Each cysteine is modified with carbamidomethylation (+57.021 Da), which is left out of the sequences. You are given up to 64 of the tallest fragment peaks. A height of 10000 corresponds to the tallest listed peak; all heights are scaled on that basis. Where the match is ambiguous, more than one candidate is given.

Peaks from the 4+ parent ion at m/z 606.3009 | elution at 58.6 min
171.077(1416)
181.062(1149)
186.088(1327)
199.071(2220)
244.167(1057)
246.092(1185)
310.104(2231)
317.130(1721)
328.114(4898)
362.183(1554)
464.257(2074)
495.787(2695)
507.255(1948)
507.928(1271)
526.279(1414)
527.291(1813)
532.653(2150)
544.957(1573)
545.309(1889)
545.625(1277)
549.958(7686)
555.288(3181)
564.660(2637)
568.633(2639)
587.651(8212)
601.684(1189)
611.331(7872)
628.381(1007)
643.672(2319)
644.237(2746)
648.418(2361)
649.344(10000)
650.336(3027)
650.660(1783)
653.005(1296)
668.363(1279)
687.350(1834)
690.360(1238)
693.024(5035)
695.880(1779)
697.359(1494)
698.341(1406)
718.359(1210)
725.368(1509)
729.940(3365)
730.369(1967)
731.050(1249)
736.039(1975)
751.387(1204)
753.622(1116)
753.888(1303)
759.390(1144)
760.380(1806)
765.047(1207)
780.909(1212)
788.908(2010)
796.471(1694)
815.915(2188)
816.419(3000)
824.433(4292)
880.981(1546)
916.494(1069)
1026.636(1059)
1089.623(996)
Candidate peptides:
1. ESEMNAIAADMCTNARRVVRK - 90%
Mods: only the fixed ones; Molecular formula: C96H168N34O33S3; Calculated monoisotopic mass: 2421.1675 Da; Intensity explained: 51%; Backbone bonds with an ion: 9 of 20; Protein's organism: Homo sapiens
Interpreted peaks: y11²⁺ = 695.880, y11³⁺ = 464.257, y13²⁺ = 788.908, y13³⁺ = 526.279, y14²⁺ = 824.433, y14³⁺ = 549.958, y15²⁺ = 880.981, y15³⁺ = 587.651, y16²⁺ = 916.494, y16³⁺ = 611.331, y17³⁺ = 649.344, y18³⁺ = 693.024, y19³⁺ = 736.039, y20³⁺ = 765.047, y14-NH3²⁺ = 815.915, b2-H2O = 199.071, b3-H2O = 328.114, b6-H2O = 644.237, int NA = 186.088, int MN = 246.092, int MNA = 317.130, y14-NH3²⁺ isotope = 816.419

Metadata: The sample originates from Homo sapiens. Sample conditions: strain: U2OS; treatment: hydroxyurea; time: 2 h; extract: His10-SUMO-2 conjugate purification (denaturing). The protease here was trypsin. Spectra were acquired by HCD fragmentation.